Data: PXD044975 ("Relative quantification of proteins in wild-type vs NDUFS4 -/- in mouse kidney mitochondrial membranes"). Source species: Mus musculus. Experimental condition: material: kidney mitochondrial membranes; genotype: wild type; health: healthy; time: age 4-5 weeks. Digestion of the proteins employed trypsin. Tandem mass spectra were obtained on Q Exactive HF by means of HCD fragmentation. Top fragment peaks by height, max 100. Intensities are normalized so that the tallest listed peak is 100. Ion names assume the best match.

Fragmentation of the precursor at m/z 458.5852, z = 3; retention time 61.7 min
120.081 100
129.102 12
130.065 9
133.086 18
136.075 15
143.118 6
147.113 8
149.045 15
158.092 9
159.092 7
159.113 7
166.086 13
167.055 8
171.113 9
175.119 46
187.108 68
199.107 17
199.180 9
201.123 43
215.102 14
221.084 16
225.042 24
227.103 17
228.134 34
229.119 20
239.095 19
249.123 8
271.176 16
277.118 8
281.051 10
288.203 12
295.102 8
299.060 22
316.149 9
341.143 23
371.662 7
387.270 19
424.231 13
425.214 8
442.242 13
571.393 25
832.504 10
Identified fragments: 175.119 = y1 +R, 288.203 = y2 +L, 387.270 = y3 +V, 571.393 = y5 +LA, 832.504 = y7 +NF, 215.102 = b2 +DV, 316.149 = b3 +T, 158.092 = y1-NH3, 271.176 = y2-NH3, 187.108 = a2, 143.118 = AV-CO internal, 171.113 = AV internal, 199.107 = TP internal, 201.123 = VT internal, 227.103 = PE internal, 341.143 = PEN internal, 120.081 = immonium F
Candidate: DVTPENFLAVLR (prob. 99%)
Calculated mass: 1372.7351 Da
Precursor mass error: -0.9 ppm
From protein: Legumain (Lgmn, O89017)
Residues: 109-120
Taxon: Mus musculus
Precursor neutral mass: 1372.734 Da